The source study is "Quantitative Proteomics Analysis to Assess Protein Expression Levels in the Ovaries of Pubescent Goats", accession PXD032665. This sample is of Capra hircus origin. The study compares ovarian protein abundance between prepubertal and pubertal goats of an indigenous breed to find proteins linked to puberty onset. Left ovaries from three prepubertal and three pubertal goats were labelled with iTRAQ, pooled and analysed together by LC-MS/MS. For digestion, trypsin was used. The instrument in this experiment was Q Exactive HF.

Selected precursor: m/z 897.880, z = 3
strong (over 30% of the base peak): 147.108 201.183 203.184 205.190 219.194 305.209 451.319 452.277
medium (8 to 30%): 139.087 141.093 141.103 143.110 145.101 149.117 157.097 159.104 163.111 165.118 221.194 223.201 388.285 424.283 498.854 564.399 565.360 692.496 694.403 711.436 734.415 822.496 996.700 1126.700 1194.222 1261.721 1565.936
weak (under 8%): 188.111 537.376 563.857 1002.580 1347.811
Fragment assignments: 451.319 y1; 564.399 y2; 996.700 y3; 498.854 y3^2+; 1565.936 y8; 452.277 b1; 565.360 b2; 694.403 b3; 1126.700 b4; 563.857 b4^2+; 734.415 b7^2+; 424.283 a1; 537.376 a2; 305.209 whole tag
Match: (itraq8)-FIEK(itraq8)PEDLDK(itraq8)LK(itraq8)
Assignment confidence: 99%
Modifications: an iTRAQ 8-plex tag on the N-terminus, an iTRAQ 8-plex tag on K4, an iTRAQ 8-plex tag on K10 and an iTRAQ 8-plex tag on K12
Molecular formula: C96[13C]28H207N27[15N]4O33
Intensity explained: 33%
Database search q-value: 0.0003
Precursor neutral mass: 2690.618 Da